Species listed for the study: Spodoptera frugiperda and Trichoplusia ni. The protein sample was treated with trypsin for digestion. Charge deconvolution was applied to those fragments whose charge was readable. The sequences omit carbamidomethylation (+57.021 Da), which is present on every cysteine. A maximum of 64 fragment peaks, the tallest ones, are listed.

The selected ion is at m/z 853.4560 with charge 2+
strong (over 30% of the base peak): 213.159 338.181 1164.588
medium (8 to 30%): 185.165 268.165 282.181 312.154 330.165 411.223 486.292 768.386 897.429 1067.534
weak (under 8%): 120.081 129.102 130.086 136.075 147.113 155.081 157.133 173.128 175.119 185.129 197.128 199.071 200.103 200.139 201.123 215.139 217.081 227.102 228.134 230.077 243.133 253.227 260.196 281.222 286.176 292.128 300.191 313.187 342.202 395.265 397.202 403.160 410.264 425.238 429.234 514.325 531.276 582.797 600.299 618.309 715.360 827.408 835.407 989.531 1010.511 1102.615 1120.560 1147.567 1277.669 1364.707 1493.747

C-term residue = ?
Arginine, symbol R.

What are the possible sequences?
  VLESLPGIETLTDYR 99%

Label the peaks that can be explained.
immonium Y: 136.075
int. PG: 155.081
int. SL-CO: 173.128
y1: 175.119
a2: 185.165
int. TL-H2O: 197.128
int. ES-H2O: 199.071
int. SL: 201.123
b2: 213.159
int. TL: 215.139
int. ES: 217.081
int. LE: 243.133
int. LPG: 268.165
int. LES-H2O: 312.154
int. LES: 330.165
y2: 338.181
b3: 342.202
b4-H2O: 411.223
b4: 429.234
y10^2: 582.797
y6: 768.386
y7: 897.429
y8: 1010.511
y9: 1067.534
y10-NH3: 1147.567
y10: 1164.588
y11: 1277.669
y12: 1364.707
y13: 1493.747

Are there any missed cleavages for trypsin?
The peptide contains none.